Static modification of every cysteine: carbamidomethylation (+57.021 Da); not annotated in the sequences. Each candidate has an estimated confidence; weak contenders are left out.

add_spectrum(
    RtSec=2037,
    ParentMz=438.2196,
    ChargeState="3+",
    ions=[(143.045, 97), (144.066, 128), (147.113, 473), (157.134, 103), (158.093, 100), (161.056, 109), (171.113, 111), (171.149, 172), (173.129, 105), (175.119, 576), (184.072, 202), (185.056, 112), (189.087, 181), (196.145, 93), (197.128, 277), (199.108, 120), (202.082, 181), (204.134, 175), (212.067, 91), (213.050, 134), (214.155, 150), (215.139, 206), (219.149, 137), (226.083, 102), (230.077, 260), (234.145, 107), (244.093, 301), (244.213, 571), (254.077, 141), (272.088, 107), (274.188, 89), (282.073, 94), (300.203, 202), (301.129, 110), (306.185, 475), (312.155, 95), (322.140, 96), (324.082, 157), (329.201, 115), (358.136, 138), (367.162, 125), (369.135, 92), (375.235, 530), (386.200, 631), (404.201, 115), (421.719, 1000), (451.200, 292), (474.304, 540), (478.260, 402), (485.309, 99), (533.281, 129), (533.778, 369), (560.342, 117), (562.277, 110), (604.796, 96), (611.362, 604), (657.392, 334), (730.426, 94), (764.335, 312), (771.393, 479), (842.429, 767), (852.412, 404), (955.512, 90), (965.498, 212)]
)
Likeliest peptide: NDQIACHVTVR
P(correct): 99%
Elemental formula: C53H89N19O18S
Bonds covered: 9 of 10
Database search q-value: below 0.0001
Neutral mass: 1311.637 Da
Residues the ladder does not order: N1-D2
Identified fragments: 421.719 = y7++, 842.429 = y7, 386.200 = y6++, 611.362 = y5, 175.119 = y1, 474.304 = y4, 375.235 = y3, 771.393 = y6, 306.185 = y5++, 478.260 = y8++, 533.778 = y9-NH3++, 244.093 = int(DQ), 230.077 = b2, 202.082 = a2, 358.136 = b3, 213.050 = b2-NH3, 533.281 = y9-H2O++, 158.093 = y1-NH3, 369.135 = int(ACH), 212.067 = b2-H2O, 955.512 = y8, 274.188 = y2

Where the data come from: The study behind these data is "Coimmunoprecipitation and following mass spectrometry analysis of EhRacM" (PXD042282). This sample is of Entamoeba histolytica HM-1:IMSS origin. Sample details: strain: HM-1:IMSS; material: trophozoites; genotype: HA-EhRacM overexpression; treatment: DSP crosslinking; medium: BIS medium; extract: anti-HA co-immunoprecipitation eluate. Peptides were generated by digestion with trypsin. Data were collected on Orbitrap Fusion Lumos.